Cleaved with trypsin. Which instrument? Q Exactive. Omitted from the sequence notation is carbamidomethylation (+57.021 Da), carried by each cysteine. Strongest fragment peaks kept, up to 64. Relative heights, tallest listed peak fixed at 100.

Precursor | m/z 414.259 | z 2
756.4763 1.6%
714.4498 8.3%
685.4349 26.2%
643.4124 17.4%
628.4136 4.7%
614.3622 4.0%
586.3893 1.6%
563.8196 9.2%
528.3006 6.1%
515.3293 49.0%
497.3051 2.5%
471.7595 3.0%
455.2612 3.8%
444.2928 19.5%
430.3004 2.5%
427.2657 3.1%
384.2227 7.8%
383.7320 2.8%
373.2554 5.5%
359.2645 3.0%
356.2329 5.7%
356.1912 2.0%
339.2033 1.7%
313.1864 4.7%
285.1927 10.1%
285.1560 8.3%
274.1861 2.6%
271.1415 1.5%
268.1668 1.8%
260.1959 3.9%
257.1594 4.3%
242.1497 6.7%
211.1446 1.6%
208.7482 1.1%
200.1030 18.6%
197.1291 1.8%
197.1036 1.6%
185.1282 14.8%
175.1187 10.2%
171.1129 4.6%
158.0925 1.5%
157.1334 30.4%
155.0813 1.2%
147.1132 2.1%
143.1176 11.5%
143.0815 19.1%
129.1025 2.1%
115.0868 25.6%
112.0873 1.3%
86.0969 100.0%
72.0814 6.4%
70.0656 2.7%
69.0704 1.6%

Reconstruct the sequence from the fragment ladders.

Precursor m/z 414.259 at 2+ works out to 826.503 Da neutral mass.

With water plus a proton (19.018) as the starting point, the y ladder from the C-terminus reads:
y1 175.1187: +156.1009 = R
y2 274.1861: +99.0674 = V
y3 373.2554: +99.0693 = V
y4 444.2928: +71.0374 = A
y5 515.3293: +71.0365 = A
y6 628.4136: +113.0843 = L/I
y7 685.4349: +57.0213 = G
y8 756.4763: +71.0414 = A
From the last y ion to the intact peptide (MH+): 71.03 = A

b series, reading in from the N-terminus, initial value a proton (1.007):
b2 143.0815: +142.0742 = maybe A + A
b3 200.1030: +57.0215 = G
b4 313.1864: +113.0834 = L/I
b5 384.2227: +71.0363 = A
b6 455.2612: +71.0385 = A
MH+ less water exceeds the last b ion by 354.24, corresponding to residues not identified by this step

The matched sequence, AAGLAAVVR, has a theoretical mass of 826.502 Da. The steps do not tell L from I, so the letters chosen there are not shown by the ladders.

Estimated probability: 99%
Identified fragments: 175.1187 y1+, 274.1861 y2+, 373.2554 y3+, 444.2928 y4+, 515.3293 y5+, 628.4136 y6+, 685.4349 y7+, 756.4763 y8+, 143.0815 b2+, 200.1030 b3+, 313.1864 b4+, 384.2227 b5+, 455.2612 b6+, 158.0925 y1-NH3+, 257.1594 y2-NH3+, 356.2329 y3-NH3+, 427.2657 y4-NH3+, 115.0868 a2+, 285.1927 a4+, 143.1176 internal GL-CO, 171.1129 internal GL, 72.0814 imm V, 86.0969 imm L/I, 112.0873 imm R-NH3
Another precursor seems to contribute: LAGGVAVIK, 2+, precursor 414.27. Ions: 147.1132 y1+, 185.1282 b2+, 242.1497 b3+, 260.1959 y2+, 359.2645 y3+, 430.3004 y4+, 586.3893 y6+, 643.4124 y7+, 714.4498 y8+